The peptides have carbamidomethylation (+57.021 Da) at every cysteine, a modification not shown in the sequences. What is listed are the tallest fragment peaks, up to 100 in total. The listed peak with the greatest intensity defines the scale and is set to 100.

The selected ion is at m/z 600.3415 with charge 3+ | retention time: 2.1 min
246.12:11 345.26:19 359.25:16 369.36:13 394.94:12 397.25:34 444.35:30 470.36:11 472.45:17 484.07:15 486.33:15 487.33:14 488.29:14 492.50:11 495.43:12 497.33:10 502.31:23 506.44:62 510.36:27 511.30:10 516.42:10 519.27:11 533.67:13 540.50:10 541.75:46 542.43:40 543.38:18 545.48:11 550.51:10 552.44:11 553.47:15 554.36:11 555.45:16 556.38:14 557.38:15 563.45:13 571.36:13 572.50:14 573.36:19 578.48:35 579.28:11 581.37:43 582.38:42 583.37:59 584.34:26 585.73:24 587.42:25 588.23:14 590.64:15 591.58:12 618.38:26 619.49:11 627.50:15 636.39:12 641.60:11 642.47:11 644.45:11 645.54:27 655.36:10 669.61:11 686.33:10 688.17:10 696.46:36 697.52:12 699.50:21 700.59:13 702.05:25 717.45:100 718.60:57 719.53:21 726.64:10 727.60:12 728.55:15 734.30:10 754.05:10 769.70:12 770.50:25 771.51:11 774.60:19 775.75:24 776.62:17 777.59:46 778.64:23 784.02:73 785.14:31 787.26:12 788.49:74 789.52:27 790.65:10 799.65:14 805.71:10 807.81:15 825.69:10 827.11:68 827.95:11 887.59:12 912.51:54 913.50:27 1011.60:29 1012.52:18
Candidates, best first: {"IALVLGESEVADGTVVVK": "99%"}
Monoisotopic mass: 1798.0088 Da | Backbone bonds with an ion: 11 of 17 | Residues the ladder does not order: I1-V4, G6-E7, S8-E9, D12-G13
What each peak is:
246.12  y2+
345.26  y3+
444.35  y4+
545.48  y5+
717.45  y7+
788.49  y8+
887.59  y9+
552.44  y11++
645.54  y13++
702.05  y14++
397.25  b4+
510.36  b5+
696.46  b7+
912.51  b9+
1011.60  b10+
506.44  b10++
541.75  b11++
777.59  b16++
827.11  b17++
770.50  y8-H2O+
511.30  b5+ isotope
697.52  b7+ isotope
718.60  y7+ isotope
771.51  y8-H2O+ isotope
789.52  y8+ isotope
913.50  b9+ isotope
1012.52  b10+ isotope

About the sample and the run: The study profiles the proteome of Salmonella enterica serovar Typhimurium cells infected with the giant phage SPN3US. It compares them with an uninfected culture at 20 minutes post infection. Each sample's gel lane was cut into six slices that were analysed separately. Digest: trypsin. MS used: LTQ Orbitrap Velos. Fragment m/z values are accurate only to about 0.5.